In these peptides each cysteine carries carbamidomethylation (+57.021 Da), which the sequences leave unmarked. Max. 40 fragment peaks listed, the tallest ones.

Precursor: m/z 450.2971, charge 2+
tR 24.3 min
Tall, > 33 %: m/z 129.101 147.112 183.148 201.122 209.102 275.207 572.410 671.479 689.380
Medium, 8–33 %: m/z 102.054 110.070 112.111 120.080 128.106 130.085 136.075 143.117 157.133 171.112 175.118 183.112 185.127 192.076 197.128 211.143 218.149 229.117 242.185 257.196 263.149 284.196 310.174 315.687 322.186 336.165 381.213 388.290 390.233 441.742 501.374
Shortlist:
#1 EVVALIKK [almost certain, 99%]
Molecular formula: C42H78N10O11
Monoisotopic mass: 898.5852 Da
Precursor error: -6.1 ppm
Intensity explained: 46%
Bonds covered: 6 of 7
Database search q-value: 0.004
Species: Flavobacterium johnsoniae
Measured neutral mass: 898.580 Da
Peak identities: a1 at 102.05, y1-H2O at 129.10, y1-NH3 at 130.09, y1 at 147.11, a2 at 201.12, b2 at 229.12, y2-H2O at 257.20, y2 at 275.21, internal VAL at 284.20, b3-H2O at 310.17, b4-H2O at 381.21, y3 at 388.29, y4 at 501.37, y5 at 572.41, y6 at 671.48

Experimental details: This sample is of Flavobacterium johnsoniae UW101 origin. Cleaved with trypsin. Run on Orbitrap Fusion Lumos.